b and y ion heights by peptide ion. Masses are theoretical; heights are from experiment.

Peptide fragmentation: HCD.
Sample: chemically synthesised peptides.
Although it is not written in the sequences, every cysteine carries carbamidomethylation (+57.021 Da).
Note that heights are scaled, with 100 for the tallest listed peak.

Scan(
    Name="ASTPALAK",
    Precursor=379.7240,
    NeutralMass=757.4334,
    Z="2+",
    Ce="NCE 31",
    mz=np.array([147.113, 159.076, 218.150, 250.166, 300.689, 331.234, 357.177, 402.271, 499.324, 600.372, 687.404]),
    intensity=np.array([17, 12, 27, 54, 2, 28, 2, 28, 100, 19, 10]),
    annotation=["y1", "b2", "y2", "y5^2", "y6^2", "y3", "b4", "y4", "y5", "y6", "y7"]
)

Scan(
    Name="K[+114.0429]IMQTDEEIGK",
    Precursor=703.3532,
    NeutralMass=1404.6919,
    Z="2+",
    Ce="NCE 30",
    mz=np.array([147.113, 204.134, 317.218, 356.229, 446.261, 487.270, 575.304, 615.328, 690.330, 716.376, 791.378, 831.403, 919.437, 960.445, 1050.477, 1089.488, 1163.561, 1202.572, 1259.594]),
    intensity=np.array([6, 31, 15, 22, 6, 13, 9, 4, 7, 1, 24, 3, 21, 4, 100, 9, 12, 5, 1]),
    annotation=["y1", "y2", "y3", "b2", "y4", "b3", "y5", "b4", "y6", "b5", "y7", "b6", "y8", "b7", "y9", "b8", "y10", "b9", "b10"]
)

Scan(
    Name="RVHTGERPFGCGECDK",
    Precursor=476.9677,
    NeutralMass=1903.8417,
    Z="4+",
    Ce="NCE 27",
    mz=np.array([147.113, 197.121, 247.645, 256.177, 262.140, 276.156, 279.488, 304.621, 360.861, 379.869, 384.636, 393.236, 413.147, 418.728, 422.170, 433.212, 452.219, 467.254, 495.233, 504.878, 535.208, 540.789, 550.565, 551.213, 569.299, 586.919, 608.234, 613.258, 649.315, 677.779, 677.825, 706.290, 742.347, 756.814, 768.265, 822.362, 825.287, 1069.408]),
    intensity=np.array([24, 43, 20, 15, 9, 5, 2, 2, 6, 6, 8, 64, 2, 6, 17, 9, 6, 2, 14, 36, 2, 8, 6, 5, 19, 9, 43, 10, 14, 19, 16, 100, 30, 56, 5, 3, 6, 3]),
    annotation=["y1", "b3^2", "b4^2", "b2", "y2", "b5^2", "b7^3", "y5^2", "b9^3", "b10^3", "y6^2", "b3", "y7^2", "b7^2", "y3", "b11^3", "b12^3", "b8^2", "b13^3", "y13^3", "y9^2", "b9^2", "y14^3", "y4", "b10^2", "b15^3", "y5", "y10^2", "b11^2", "y11^2", "b12^2", "y12^2", "b13^2", "y13^2", "y6", "b14^2", "y7", "y9"]
)

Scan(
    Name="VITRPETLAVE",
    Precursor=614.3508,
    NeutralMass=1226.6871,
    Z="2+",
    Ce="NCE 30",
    mz=np.array([148.060, 213.160, 247.129, 318.166, 399.229, 455.771, 470.309, 491.290, 540.824, 696.404, 758.393, 797.452, 910.536, 981.573, 1015.542, 1080.641]),
    intensity=np.array([42, 4, 39, 4, 5, 20, 4, 32, 5, 3, 3, 14, 26, 100, 11, 19]),
    annotation=["y1", "b2", "y2", "y3", "b7^2", "b8^2", "b4", "b9^2", "b10^2", "b6", "y7", "b7", "b8", "b9", "y9", "b10"]
)

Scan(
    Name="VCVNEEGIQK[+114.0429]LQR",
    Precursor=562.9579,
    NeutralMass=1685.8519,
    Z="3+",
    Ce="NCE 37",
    mz=np.array([175.119, 260.106, 303.178, 359.175, 416.262, 473.218, 607.828, 658.399, 786.458, 899.542, 956.564, 1085.606, 1214.649, 1328.692]),
    intensity=np.array([70, 62, 36, 4, 62, 4, 5, 59, 100, 12, 63, 41, 23, 23]),
    annotation=["y1", "b2", "y2", "b3", "y3", "b4", "y9^2", "y4", "y5", "y6", "y7", "y8", "y9", "y10"]
)

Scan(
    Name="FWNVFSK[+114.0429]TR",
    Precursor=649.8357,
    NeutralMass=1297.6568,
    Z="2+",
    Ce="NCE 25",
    mz=np.array([175.119, 276.167, 334.155, 448.198, 483.262, 518.305, 547.266, 576.301, 605.337, 694.335, 752.405, 851.473, 965.516, 1151.596]),
    intensity=np.array([5, 6, 44, 35, 3, 7, 20, 11, 29, 3, 99, 32, 100, 3]),
    annotation=["y1", "y2", "b2", "b3", "y7^2", "y3", "b4", "y8^2", "y4", "b5", "y5", "y6", "y7", "y8"]
)

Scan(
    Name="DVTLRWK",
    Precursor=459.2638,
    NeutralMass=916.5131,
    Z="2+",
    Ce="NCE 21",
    mz=np.array([147.113, 215.103, 316.150, 333.192, 352.216, 401.750, 429.234, 489.293, 585.336, 602.377, 703.425, 771.415]),
    intensity=np.array([5, 38, 8, 4, 49, 36, 1, 10, 8, 20, 100, 10]),
    annotation=["y1", "b2", "b3", "y2", "y5^2", "y6^2", "b4", "y3", "b5", "y4", "y5", "b6"]
)